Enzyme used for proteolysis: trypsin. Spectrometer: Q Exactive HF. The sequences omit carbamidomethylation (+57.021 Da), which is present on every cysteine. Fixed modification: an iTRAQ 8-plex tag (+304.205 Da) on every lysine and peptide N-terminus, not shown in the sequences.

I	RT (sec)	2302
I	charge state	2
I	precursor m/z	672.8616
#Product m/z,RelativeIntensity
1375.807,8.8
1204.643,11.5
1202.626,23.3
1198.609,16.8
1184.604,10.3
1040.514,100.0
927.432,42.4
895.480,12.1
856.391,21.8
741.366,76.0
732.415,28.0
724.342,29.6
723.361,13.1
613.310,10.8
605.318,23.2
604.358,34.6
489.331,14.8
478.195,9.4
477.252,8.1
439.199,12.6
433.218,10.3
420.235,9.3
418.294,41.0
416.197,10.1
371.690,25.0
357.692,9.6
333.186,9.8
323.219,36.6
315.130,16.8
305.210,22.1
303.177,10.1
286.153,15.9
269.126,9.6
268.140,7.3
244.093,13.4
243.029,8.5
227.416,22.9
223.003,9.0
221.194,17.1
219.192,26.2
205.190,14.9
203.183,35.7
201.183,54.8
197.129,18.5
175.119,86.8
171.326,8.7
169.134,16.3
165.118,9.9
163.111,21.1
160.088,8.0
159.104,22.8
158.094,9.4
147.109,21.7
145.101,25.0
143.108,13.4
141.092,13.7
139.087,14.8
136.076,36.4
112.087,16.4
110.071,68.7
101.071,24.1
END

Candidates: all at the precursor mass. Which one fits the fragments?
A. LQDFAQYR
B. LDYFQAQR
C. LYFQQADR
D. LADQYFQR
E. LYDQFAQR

Option D.

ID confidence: 0.99
Assignments: 101.071 (Q immonium), 112.087 (R-17 immonium), 136.076 (Y immonium), 158.094 (y1-17), 175.119 (y1), 286.153 (y2-17), 303.177 (y2), 305.210 (whole tag), 315.130 (int ADQ), 418.294 (b1), 433.218 (y3-17), 439.199 (int QYF), 478.195 (int ADQY), 489.331 (b2), 604.358 (b3), 613.310 (y4), 724.342 (y5-17), 732.415 (b4), 741.366 (y5), 856.391 (y6), 895.480 (b5), 927.432 (y7)